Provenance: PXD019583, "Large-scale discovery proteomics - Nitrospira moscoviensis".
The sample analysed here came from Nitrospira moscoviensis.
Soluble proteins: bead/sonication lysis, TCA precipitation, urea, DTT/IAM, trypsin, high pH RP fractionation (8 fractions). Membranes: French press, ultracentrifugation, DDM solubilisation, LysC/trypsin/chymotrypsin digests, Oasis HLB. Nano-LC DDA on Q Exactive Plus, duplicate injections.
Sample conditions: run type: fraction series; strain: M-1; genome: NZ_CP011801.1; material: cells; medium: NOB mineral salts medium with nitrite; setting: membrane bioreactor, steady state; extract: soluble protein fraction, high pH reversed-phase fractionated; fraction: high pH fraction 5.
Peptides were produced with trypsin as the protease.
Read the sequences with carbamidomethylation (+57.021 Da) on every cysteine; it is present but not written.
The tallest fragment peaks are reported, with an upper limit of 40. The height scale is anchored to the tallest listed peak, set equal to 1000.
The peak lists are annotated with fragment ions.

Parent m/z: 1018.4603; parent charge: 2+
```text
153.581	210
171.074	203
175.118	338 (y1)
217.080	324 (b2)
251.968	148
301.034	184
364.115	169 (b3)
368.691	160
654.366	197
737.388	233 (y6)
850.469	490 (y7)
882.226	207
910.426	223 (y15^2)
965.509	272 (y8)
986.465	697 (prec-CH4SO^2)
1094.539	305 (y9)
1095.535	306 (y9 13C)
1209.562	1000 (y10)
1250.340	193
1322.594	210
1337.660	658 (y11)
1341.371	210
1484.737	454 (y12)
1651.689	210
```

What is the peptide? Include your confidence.
SEM[Oxidation]STFKDEDIFNTISR
Confidence: 0.99

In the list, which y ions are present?
y1, y6, y7, y8, y9, y10, y11, y12 and y15.

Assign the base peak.
The ion y10 gives the peak at m/z 1209.562; it corresponds to the last 10 residues (DEDIFNTISR), charge 1+.

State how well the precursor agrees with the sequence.
The m/z should be 1018.4675 in theory, so the error is -7.1 ppm.